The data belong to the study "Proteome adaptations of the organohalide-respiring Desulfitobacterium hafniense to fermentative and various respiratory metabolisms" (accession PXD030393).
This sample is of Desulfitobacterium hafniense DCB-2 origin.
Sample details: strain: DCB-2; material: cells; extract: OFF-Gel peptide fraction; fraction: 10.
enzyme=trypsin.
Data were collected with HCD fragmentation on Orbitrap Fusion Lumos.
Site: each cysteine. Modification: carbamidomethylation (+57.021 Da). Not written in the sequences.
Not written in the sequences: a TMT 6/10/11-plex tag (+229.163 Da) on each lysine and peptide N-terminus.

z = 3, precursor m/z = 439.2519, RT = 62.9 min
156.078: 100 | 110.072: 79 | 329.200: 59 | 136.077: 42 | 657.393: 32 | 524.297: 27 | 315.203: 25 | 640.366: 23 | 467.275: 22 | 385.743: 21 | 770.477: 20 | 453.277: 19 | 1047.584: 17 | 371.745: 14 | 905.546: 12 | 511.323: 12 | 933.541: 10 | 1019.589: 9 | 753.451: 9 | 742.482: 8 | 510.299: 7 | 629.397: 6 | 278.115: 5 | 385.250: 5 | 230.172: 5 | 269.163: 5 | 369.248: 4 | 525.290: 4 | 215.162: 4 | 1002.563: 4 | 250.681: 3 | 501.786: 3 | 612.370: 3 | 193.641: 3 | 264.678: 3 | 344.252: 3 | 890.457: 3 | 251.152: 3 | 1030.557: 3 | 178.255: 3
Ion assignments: y1 +H at 156.078, y2 +L at 269.163, b1^2 +R at 193.641, b3^2 +AA at 264.678, b4 +E at 657.393, b4^2 at 329.200, b5 +I at 770.477, b5^2 at 385.743, b6 +Y at 933.541, b6^2 at 467.275, b7 +N at 1047.584, b7^2 at 524.297, y2-H2O at 251.152, b3-NH3 at 511.323, b4-NH3 at 640.366, b5-NH3 at 753.451, b7-NH3 at 1030.557, a4 at 629.397, a5 at 742.482, a6 at 905.546, a7 at 1019.589, internal YN at 278.115, H immonium at 110.072, Y immonium at 136.077, whole tag at 230.172
Interpretation: RAAEIYNLH
Confidence: 0.99
Modifications: only the fixed ones; Chemical formula: C56[13C]4H95N16[15N]O16; Matched intensity: 84%; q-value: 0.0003; Taxon: Desulfitobacterium hafniense; Peptide ends: one end was not made by the enzyme; Order taken from the database: none